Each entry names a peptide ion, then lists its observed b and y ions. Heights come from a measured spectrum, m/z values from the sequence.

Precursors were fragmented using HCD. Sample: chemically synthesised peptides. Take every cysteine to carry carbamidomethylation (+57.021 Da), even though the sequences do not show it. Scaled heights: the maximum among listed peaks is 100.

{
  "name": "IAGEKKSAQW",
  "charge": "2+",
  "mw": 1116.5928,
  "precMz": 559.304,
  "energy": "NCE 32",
  "peak_list": {"185.128": [47, "b2"], "205.097": [35, "y1"], "242.150": [14, "b3"], "457.259": [10, "b9++"], "467.243": [38, "y8++"], "502.762": [100, "y9++"], "619.320": [18, "y5"], "714.414": [7, "b7"], "747.415": [23, "y6"], "785.452": [9, "b8"], "913.510": [16, "b9"], "933.479": [50, "y8"], "1004.516": [25, "y9"]}
}

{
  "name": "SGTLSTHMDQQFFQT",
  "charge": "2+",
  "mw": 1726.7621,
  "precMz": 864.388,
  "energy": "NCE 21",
  "peak_list": {"248.124": [50, "y2"], "395.193": [43, "y3"], "542.261": [8, "y4"], "593.761": [29, "b11++"], "667.296": [62, "b12++"], "670.320": [6, "y5"], "740.830": [39, "b13++"], "798.378": [6, "y6"], "804.859": [100, "b14++"], "815.372": [11, "b8"], "930.399": [11, "b9"], "1058.457": [16, "b10"], "1186.516": [58, "b11"], "1333.584": [73, "b12"], "1480.653": [71, "b13"]}
}

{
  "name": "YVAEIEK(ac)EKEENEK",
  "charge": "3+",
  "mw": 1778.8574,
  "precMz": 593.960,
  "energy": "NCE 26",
  "peak_list": {"263.139": [10, "b2"], "602.788": [3, "y9++"], "659.330": [10, "y10++"], "723.852": [9, "y11++"], "759.370": [100, "y12++"], "808.904": [10, "y13++"], "1075.527": [1, "y8"]}
}

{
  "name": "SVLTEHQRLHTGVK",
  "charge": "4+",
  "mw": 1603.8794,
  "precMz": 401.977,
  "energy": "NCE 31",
  "peak_list": {"147.113": [39, "y1"], "152.105": [5, "y3++"], "187.108": [29, "b2"], "246.181": [3, "y2"], "303.203": [11, "y3"], "359.209": [8, "y9+++"], "401.219": [7, "b10+++"], "402.223": [29, "y10+++"], "404.250": [15, "y4"], "435.906": [29, "y11+++"], "469.780": [17, "y8++"], "473.600": [36, "y12+++"], "538.310": [49, "y9++"], "541.309": [10, "y5"], "602.831": [48, "y10++"], "653.355": [100, "y11++"], "709.897": [4, "y12++"], "938.553": [5, "y8"]}
}

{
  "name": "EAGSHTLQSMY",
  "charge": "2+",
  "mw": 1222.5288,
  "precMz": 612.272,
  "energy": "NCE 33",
  "peak_list": {"182.081": [100, "y1"], "201.087": [5, "b2"], "313.122": [25, "y2"], "400.154": [3, "y3"], "412.698": [4, "b8++"], "456.215": [6, "b9++"], "482.199": [16, "b5"], "528.212": [1, "y4"], "583.247": [32, "b6"], "696.331": [34, "b7"], "824.390": [38, "b8"], "879.403": [1, "y7"], "911.422": [59, "b9"], "1023.456": [2, "y9"], "1042.462": [6, "b10"]}
}

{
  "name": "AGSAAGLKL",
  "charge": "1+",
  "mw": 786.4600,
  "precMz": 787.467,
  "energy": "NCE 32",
  "peak_list": {"129.066": [2, "b2"], "216.098": [15, "b3"], "260.197": [100, "y2"], "287.135": [33, "b4"], "358.172": [17, "b5"], "373.281": [24, "y3"], "415.194": [56, "b6"], "430.302": [54, "y4"], "501.340": [40, "y5"], "528.278": [41, "b7"], "572.377": [12, "y6"], "656.373": [20, "b8"], "659.409": [9, "y7"], "716.430": [8, "y8"]}
}

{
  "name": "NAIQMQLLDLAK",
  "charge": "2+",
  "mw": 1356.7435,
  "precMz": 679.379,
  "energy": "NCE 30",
  "peak_list": {"147.113": [35, "y1"], "186.087": [98, "b2"], "218.150": [18, "y2"], "299.171": [100, "b3"], "331.234": [16, "y3"], "427.230": [8, "b4"], "446.261": [35, "y4"], "530.297": [4, "y9++"], "559.345": [25, "y5"], "586.839": [5, "y10++"], "672.429": [22, "y6"], "800.488": [30, "y7"], "931.528": [79, "y8"], "1059.587": [89, "y9"], "1172.671": [23, "y10"]}
}

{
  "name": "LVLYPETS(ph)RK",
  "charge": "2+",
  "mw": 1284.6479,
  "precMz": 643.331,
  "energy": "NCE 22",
  "peak_list": {"147.113": [30, "y1"], "213.160": [53, "b2"], "303.214": [5, "y2"], "326.244": [76, "b3"], "399.181": [18, "y6++"], "480.713": [26, "y7++"], "489.307": [33, "b4"], "537.255": [58, "y8++"], "586.789": [6, "y9++"], "797.355": [100, "y6"], "960.419": [24, "y7"], "1073.503": [15, "y8"]}
}

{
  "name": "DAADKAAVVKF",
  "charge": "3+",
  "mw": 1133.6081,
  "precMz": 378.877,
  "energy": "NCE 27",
  "peak_list": {"166.086": [32, "y1"], "187.071": [68, "b2"], "197.128": [5, "y3++"], "246.663": [8, "y4++"], "258.108": [6, "b3"], "282.181": [2, "y5++"], "294.181": [77, "y2"], "373.135": [4, "b4"], "381.747": [27, "y7++"], "393.250": [50, "y3"], "439.261": [34, "y8++"], "474.779": [100, "y9++"], "485.272": [14, "b10++"], "492.318": [25, "y4"], "501.230": [4, "b5"], "510.298": [14, "y10++"], "563.355": [29, "y5"], "572.267": [13, "b6"], "634.392": [32, "y6"], "643.305": [13, "b7"], "742.373": [2, "b8"], "762.487": [7, "y7"], "877.514": [3, "y8"]}
}

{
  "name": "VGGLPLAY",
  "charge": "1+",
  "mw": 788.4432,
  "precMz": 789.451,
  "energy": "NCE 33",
  "peak_list": {"157.097": [2, "b2"], "182.081": [5, "y1"], "214.119": [21, "b3"], "253.118": [16, "y2"], "327.203": [8, "b4"], "366.202": [8, "y3"], "424.255": [13, "b5"], "463.255": [100, "y4"], "537.340": [6, "b6"], "576.339": [3, "y5"], "608.377": [11, "b7"]}
}

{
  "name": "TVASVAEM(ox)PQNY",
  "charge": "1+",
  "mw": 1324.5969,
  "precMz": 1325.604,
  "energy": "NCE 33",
  "peak_list": {"182.081": [4, "y1"], "201.123": [11, "b2"], "272.160": [8, "b3"], "296.124": [8, "y2"], "359.193": [13, "b4"], "424.183": [8, "y3"], "521.235": [100, "y4"], "529.298": [8, "b6"], "658.341": [12, "b7"], "668.271": [14, "y5"], "805.376": [3, "b8"]}
}

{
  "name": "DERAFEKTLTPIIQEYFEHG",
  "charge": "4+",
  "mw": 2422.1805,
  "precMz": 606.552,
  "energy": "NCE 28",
  "peak_list": {"213.098": [12, "y2"], "326.640": [4, "y5++"], "342.141": [7, "y3"], "430.223": [9, "b11+++"], "455.190": [9, "y7++"], "489.209": [19, "y4"], "511.733": [8, "y8++"], "591.312": [3, "b15+++"], "596.304": [31, "b10++"], "644.830": [19, "b11++"], "652.273": [24, "y5"], "701.372": [100, "b12++"], "748.326": [8, "b6"], "757.914": [33, "b13++"], "781.315": [30, "y6"], "821.944": [8, "b14++"], "886.465": [4, "b15++"], "909.374": [23, "y7"], "1022.458": [6, "y8"], "1191.600": [4, "b10"]}
}

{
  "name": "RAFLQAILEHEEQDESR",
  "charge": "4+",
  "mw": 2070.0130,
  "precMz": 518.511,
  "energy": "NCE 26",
  "peak_list": {"175.119": [2, "y1"], "228.146": [3, "b2"], "244.653": [2, "b4++"], "262.151": [11, "y2"], "308.682": [22, "b5++"], "344.200": [13, "b6++"], "375.214": [52, "b3"], "391.194": [9, "y3"], "400.742": [2, "b7++"], "424.521": [2, "y10+++"], "462.216": [5, "y11+++"], "488.298": [63, "b4"], "506.221": [12, "y4"], "515.215": [34, "y8++"], "579.737": [20, "y9++"], "616.357": [36, "b5"], "634.279": [6, "y5"], "636.279": [100, "y10++"], "654.857": [1, "b11++"], "687.394": [43, "b6"], "692.821": [57, "y11++"], "728.339": [88, "y12++"], "763.322": [7, "y6"], "792.368": [5, "y13++"], "800.478": [4, "b7"], "892.364": [10, "y7"], "1029.423": [6, "y8"], "1158.466": [3, "y9"]}
}